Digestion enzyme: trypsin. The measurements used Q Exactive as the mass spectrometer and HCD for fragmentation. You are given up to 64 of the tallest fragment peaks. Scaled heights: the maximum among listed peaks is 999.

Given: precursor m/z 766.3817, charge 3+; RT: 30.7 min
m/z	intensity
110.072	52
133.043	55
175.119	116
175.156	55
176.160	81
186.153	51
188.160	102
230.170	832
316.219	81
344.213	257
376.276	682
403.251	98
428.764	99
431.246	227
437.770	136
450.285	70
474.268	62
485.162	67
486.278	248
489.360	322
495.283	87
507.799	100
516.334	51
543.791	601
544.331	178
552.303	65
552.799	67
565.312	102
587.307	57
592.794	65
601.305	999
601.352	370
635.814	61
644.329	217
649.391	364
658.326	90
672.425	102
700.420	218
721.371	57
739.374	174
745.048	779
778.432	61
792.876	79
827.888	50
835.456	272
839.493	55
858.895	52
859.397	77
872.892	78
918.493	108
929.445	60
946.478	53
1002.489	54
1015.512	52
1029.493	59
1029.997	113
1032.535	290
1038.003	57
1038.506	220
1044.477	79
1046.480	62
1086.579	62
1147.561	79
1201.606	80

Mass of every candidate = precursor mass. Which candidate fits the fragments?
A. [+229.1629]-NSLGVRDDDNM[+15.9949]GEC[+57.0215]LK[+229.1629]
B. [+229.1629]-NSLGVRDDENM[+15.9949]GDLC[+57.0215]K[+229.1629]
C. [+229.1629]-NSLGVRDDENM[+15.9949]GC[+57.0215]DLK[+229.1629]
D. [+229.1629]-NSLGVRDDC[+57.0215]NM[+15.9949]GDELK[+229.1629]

A - [+229.1629]-NSLGVRDDDNM[+15.9949]GEC[+57.0215]LK[+229.1629]. Count the b and y ions that match: 17 for A, 11 for B, 11 for C and 11 for D.

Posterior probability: 99%
Matched peaks:
imm C(cam) 133.043
whole tag 230.170
a1 316.219
b1 344.213
y1 376.276
a2 403.251
b6++ 428.764
b2 431.246
b7++ 486.278
y2 489.360
a3 516.334
b8++ 543.791
b3 544.331
b9-NH3++ 592.794
b9++ 601.305
b4 601.352
y3 649.391
b10++ 658.326
a5 672.425
b5 700.420
precursor-CH4SO+++ 745.048
y4 778.432
y5 835.456
b6-NH3 839.493
y6-CH4SO 918.493
y7-CH4SO 1032.535
b8 1086.579
y8-CH4SO 1147.561
b9 1201.606